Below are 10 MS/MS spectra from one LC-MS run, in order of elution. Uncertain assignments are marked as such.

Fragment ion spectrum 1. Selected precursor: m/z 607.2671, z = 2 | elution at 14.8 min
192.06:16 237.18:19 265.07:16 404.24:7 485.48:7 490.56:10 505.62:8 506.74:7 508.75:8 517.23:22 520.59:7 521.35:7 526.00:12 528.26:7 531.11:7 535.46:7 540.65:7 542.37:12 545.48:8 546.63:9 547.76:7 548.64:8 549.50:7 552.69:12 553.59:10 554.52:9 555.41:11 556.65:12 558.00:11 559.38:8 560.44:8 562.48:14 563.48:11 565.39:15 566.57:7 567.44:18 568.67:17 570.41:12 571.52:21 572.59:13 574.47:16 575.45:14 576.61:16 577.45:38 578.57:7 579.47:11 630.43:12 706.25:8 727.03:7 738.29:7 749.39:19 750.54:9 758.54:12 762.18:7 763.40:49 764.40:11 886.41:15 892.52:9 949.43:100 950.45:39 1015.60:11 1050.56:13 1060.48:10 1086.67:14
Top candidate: YTGEGESE[Methyl]EAK
Confidence: 35%
Alternatives: YTGEGESEE[Methyl]AK, 35%; YTGEGE[Methyl]SEEAK, 15%
The doubt is over which residue is modified.
Precursor neutral mass: 1212.520 Da
Interpreted peaks, assuming the first: 237.18 is a2, 265.07 is b2, 526.00 is y10^2, 559.38 is y5-H2O, 577.45 is y5, 578.57 is y5 M+1, 706.25 is y6 or b7-H2O, 763.40 is y7, 764.40 is y7 M+1, 892.52 is y8, 949.43 is y9, 950.45 is y9 M+1, 1050.56 is y10

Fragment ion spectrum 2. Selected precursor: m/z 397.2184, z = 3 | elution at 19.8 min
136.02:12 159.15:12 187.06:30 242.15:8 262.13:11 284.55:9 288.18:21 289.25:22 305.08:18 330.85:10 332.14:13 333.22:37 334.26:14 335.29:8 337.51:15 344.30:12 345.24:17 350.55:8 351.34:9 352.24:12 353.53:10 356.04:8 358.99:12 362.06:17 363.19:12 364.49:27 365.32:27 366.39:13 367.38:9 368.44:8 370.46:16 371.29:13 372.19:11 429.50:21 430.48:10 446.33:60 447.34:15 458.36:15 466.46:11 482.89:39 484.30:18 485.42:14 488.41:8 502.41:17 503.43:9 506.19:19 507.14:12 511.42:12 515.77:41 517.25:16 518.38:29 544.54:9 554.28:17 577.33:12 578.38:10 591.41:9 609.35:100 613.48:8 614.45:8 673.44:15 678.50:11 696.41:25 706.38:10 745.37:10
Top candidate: unknown
Precursor neutral mass: 1188.633 Da

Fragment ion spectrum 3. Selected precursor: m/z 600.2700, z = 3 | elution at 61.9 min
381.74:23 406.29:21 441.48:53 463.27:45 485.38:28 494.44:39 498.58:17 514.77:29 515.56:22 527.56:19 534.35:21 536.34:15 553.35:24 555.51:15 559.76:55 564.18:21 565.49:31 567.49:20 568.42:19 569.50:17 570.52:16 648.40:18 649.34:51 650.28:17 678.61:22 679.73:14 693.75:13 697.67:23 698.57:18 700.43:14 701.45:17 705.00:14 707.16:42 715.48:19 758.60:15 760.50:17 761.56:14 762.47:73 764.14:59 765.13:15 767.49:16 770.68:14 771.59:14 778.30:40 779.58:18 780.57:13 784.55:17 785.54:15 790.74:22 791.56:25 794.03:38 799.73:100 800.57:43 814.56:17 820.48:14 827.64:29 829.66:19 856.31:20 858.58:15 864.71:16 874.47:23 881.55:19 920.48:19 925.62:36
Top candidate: VLAESESSAFEDQC[Propionamide]GR
Confidence: 70%
Alternatives: -
Precursor neutral mass: 1797.788 Da
Interpreted peaks: 406.29 is y3, 463.27 is y7^2, 534.35 is y4, 649.34 is y5, 693.75 is y12^2, 758.60 is y13^2, 778.30 is y6, 784.55 is b14^2, 794.03 is y14^2, 874.47 is b9, 925.62 is y7

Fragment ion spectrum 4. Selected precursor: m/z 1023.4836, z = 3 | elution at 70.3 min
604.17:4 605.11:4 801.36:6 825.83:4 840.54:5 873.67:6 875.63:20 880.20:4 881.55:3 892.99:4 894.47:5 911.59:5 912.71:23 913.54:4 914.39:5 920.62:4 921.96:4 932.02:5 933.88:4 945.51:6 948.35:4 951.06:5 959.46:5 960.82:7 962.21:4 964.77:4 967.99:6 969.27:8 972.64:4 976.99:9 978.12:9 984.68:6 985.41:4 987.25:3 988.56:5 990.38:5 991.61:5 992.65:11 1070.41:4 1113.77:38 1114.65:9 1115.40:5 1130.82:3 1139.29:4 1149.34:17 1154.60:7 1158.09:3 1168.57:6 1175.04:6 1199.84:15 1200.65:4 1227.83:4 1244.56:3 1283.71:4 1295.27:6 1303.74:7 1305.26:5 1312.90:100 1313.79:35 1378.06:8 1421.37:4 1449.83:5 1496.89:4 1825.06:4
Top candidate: VAGSEPETASVSEPTEN[Deamidated]VEQDAHVTTTPGK
Confidence: 55%
Alternatives: VAGSEPETASVSEPTENVEQDAHVTTTPGK selected as M+1, 15%; VAGSEPETASVSEPTENVEQ[Deamidated]DAHVTTTPGK, 5%
Precursor neutral mass: 3067.429 Da
Interpreted peaks, assuming the first: 840.54 is y8, 894.47 is y9-NH3, 911.59 is y9, 912.71 is y17^2 or y26-H2O^3, 1113.77 is y21^2, 1149.34 is y22^2, 1154.60 is y11, 1199.84 is y23^2, 1244.56 is b13, 1312.90 is y25^2, 1378.06 is y26^2, 1421.37 is y27^2, 1449.83 is y28^2, 1825.06 is y17

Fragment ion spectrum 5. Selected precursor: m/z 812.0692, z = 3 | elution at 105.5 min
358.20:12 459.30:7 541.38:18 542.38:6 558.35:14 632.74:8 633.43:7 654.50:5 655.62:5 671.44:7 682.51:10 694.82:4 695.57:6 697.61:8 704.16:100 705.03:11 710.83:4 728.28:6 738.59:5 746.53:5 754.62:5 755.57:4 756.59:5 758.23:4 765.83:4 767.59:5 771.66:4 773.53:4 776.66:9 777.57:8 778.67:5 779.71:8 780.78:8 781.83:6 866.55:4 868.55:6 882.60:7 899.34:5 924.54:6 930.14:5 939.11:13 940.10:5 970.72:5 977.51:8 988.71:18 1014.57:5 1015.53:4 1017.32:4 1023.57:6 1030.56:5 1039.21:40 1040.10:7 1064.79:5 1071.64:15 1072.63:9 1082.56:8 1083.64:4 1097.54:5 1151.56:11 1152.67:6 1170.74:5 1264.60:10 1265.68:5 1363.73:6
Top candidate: MTTEC[Propionamide]GTEVQIVGDDLLVTNPK
Confidence: 60%
Alternatives: -
Precursor neutral mass: 2433.186 Da
Interpreted peaks: 358.20 is y3, 459.30 is y4, 541.38 is y5-NH3, 542.38 is y5-NH3 M+1, 558.35 is y5, 632.74 is b11^2, 671.44 is y6, 682.51 is b12^2, 710.83 is b13^2, 939.11 is b17^2, 988.71 is b18^2, 1014.57 is y9, 1023.57 is b9, 1039.21 is b19^2, 1071.64 is y10, 1072.63 is y10 M+1, 1151.56 is b10, 1170.74 is y11, 1264.60 is b11, 1265.68 is b11 M+1, 1363.73 is b12

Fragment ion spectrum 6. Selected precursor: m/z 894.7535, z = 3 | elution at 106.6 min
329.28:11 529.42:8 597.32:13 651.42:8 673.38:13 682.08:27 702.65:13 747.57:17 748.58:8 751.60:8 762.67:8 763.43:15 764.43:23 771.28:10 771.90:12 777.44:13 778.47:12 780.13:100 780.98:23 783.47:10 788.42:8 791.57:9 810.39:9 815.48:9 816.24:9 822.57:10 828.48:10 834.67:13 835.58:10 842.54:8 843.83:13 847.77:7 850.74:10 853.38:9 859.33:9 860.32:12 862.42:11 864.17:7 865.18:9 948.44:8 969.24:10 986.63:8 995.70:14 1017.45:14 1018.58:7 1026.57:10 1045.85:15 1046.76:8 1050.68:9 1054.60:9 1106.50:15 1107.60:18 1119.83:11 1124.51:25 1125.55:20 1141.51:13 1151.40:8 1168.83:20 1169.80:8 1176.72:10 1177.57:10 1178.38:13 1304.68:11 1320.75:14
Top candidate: NSPFFTTNSGAPVWNNNSSMTVGPR
Confidence: 90%
Alternatives: -
Theoretical neutral mass: 2681.2292 Da
Precursor neutral mass: 2681.239 Da
Order taken from the database: N1-F5, T6-G10, P12-V13, S19-M20, T21-V22, G23-R25
Interpreted peaks: 329.28 is y3, 529.42 is y5, 682.08 is y12^2, 747.57 is y7, 748.58 is y7 M+1, 777.44 is b7-H2O, 780.13 is y14^2, 815.48 is y15^2, 834.67 is y8, 948.44 is y9, 1045.85 is y20^2, 1107.60 is b11-NH3, 1124.51 is b11, 1125.55 is b11 M+1, 1168.83 is b22-H2O^2, 1176.72 is y11, 1320.75 is b13

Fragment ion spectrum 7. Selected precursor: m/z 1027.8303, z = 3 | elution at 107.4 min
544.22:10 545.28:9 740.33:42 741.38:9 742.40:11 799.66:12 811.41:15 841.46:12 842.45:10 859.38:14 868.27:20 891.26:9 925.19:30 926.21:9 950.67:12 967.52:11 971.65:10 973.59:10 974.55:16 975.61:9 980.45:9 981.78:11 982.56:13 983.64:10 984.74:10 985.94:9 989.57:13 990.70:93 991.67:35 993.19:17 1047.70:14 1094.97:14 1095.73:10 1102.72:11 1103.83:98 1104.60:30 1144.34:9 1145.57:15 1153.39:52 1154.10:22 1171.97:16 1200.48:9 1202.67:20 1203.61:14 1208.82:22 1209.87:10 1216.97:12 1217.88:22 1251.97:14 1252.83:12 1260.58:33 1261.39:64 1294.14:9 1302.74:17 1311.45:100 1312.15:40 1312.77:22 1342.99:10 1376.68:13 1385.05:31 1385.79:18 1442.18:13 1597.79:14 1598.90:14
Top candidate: GAANFTSQVIIMNHPGQIGNGYAPVLDC[Carbamidomethyl]H
Confidence: 99%
Alternatives: -
Theoretical neutral mass: 3080.4597 Da
Precursor neutral mass: 3080.469 Da
Order taken from the database: G1-A3, S7-Q8, P15-I18, N20-G21, P24-V25, L26-H29
Interpreted peaks: 544.22 is y4, 740.33 is y6, 741.38 is y6 M+1, 799.66 is y15^2, 811.41 is y7, 868.27 is y16^2, 925.19 is y17^2, 974.55 is y8, 975.61 is y8 M+1, 989.57 is b10, 990.70 is y18^2, 1102.72 is b11, 1103.83 is y20^2, 1145.57 is y10, 1153.39 is y21^2, 1171.97 is b23^2, 1202.67 is y11, 1203.61 is y11 M+1, 1260.58 is y23^2, 1311.45 is y24^2, 1385.05 is y25^2, 1442.18 is y26^2, 1597.79 is y15, 1598.90 is y15 M+1

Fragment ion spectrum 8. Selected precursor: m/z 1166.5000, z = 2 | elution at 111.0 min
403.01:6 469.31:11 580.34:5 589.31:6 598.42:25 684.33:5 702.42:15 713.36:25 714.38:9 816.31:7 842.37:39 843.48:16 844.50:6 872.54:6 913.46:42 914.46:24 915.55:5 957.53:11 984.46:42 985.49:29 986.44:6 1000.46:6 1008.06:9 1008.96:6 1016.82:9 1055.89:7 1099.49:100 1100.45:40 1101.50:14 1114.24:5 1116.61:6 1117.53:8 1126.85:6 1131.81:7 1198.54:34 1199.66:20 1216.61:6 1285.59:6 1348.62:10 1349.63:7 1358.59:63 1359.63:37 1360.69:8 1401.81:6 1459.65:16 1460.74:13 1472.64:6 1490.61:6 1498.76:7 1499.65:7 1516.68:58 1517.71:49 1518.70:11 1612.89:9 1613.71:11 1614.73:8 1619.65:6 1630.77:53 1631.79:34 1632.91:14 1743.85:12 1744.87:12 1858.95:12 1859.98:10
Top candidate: GE[Methyl]IC[Carbamidomethyl]DINGTC[Carbamidomethyl]VDAAEDEFFR
Confidence: 45%
Alternatives: GEIC[Carbamidomethyl]D[Methyl]INGTC[Carbamidomethyl]VDAAEDEFFR, 40%
The doubt is over which residue is modified.
Precursor neutral mass: 2330.985 Da
Interpreted peaks, assuming the first: 469.31 is y3, 580.34 is y4-H2O, 589.31 is b5, 598.42 is y4, 684.33 is b6-H2O, 702.42 is b6, 713.36 is y5, 714.38 is y5 M+1, 816.31 is b7, 842.37 is y6, 843.48 is y6 M+1, 872.54 is y15^2, 913.46 is y7, 914.46 is y7 M+1, 957.53 is b9-NH3, 984.46 is y8, 985.49 is y8 M+1, 1099.49 is y9, 1100.45 is y9 M+1, 1116.61 is b10-H2O, 1117.53 is b10-NH3, 1198.54 is y10, 1199.66 is y10 M+1, 1216.61 is b11-NH3, 1348.62 is b12, 1349.63 is b12 M+1, 1358.59 is y11, 1359.63 is y11 M+1, 1459.65 is y12, 1460.74 is y12 M+1, 1472.64 is b14-H2O, 1490.61 is b14, 1498.76 is y13-H2O, 1516.68 is y13, 1517.71 is y13 M+1, 1613.71 is y14-NH3, 1614.73 is y14-NH3 M+1, 1619.65 is b15, 1630.77 is y14, 1631.79 is y14 M+1, 1743.85 is y15, 1744.87 is y15 M+1, 1858.95 is y16, 1859.98 is y16 M+1

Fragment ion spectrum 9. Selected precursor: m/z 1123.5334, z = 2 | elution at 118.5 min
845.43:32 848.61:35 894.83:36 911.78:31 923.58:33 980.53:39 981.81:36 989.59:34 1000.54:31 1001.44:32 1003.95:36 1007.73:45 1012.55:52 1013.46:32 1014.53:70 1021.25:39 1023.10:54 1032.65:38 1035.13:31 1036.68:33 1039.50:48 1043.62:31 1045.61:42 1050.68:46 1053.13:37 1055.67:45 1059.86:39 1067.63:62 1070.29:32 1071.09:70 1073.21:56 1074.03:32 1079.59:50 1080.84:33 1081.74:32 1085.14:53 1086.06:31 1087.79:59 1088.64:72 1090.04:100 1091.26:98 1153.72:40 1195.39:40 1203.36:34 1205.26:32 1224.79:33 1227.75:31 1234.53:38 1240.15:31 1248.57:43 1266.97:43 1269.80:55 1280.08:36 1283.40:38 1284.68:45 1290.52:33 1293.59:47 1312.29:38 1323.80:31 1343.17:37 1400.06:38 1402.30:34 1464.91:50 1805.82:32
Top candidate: VRGSQVESISDSSSTSDAGYLT
Confidence: 35%
Alternatives: GAM[Oxidation]EYTIVVAETADSPATLQY, 5%
Different peptides fit this precursor.
Precursor neutral mass: 2245.052 Da
Interpreted peaks, assuming the first: 1001.44 is y10, 1043.62 is b10, 1088.64 is y11, 1203.36 is y12, 1290.52 is y13

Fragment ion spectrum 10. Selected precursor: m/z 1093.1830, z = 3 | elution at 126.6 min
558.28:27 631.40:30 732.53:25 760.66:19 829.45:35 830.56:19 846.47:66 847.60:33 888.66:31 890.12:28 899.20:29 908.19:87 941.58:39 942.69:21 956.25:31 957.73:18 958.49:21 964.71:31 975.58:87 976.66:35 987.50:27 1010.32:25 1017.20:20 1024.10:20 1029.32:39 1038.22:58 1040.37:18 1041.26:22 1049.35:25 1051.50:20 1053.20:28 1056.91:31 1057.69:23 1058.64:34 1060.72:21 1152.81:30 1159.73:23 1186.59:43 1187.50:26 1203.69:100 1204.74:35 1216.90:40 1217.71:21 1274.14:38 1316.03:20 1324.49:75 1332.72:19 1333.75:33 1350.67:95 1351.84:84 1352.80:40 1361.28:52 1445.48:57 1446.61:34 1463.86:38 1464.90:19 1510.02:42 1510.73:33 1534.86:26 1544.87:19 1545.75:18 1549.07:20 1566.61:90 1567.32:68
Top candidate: DKNAEPTE[Methyl]C[Carbamidomethyl]EEQVAQALFDLENTNQELK
Confidence: 35%
Alternatives: DKNAEPTEC[Carbamidomethyl]E[Methyl]EQVAQALFDLENTNQELK, 15%; DKNAEPTEC[Carbamidomethyl]EE[Methyl]QVAQALFDLENTNQELK, 15%; DKNAE[Methyl]PTEC[Carbamidomethyl]EEQVAQALFDLENTNQELK, 5%
The doubt is over which residue is modified.
Precursor neutral mass: 3276.527 Da
Interpreted peaks, assuming the first: 558.28 is b5, 631.40 is y5, 732.53 is y6, 846.47 is y7, 847.60 is y7 M+1, 899.20 is b16-H2O^2, 908.19 is b16^2, 958.49 is y8-NH3, 964.71 is b17^2, 975.58 is y8, 976.66 is y8 M+1, 1038.22 is b18^2, 1203.69 is y10, 1204.74 is y10 M+1, 1216.90 is b21^2, 1324.49 is b23^2, 1332.72 is y11-H2O, 1350.67 is y11, 1351.84 is y11 M+1, 1445.48 is b25^2, 1463.86 is y12, 1464.90 is y12 M+1, 1510.02 is b26^2, 1534.86 is y13, 1566.61 is b27^2

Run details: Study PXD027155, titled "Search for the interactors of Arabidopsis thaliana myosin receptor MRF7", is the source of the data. The sample was obtained from Arabidopsis thaliana. Sample conditions: strain: Col-0; material: whole seedlings; genotype: overexpression of GFP-MRF7; treatment: GFP-Trap pull-down; time: 2 weeks; medium: half-strength MS agar; extract: GFP-Trap co-immunoprecipitate, in-gel trypsin digest. Proteins were proteolysed with trypsin. Fragment spectra were generated by CID and measured on LTQ Orbitrap Velos. Fragment tolerance: 0.5 m/z.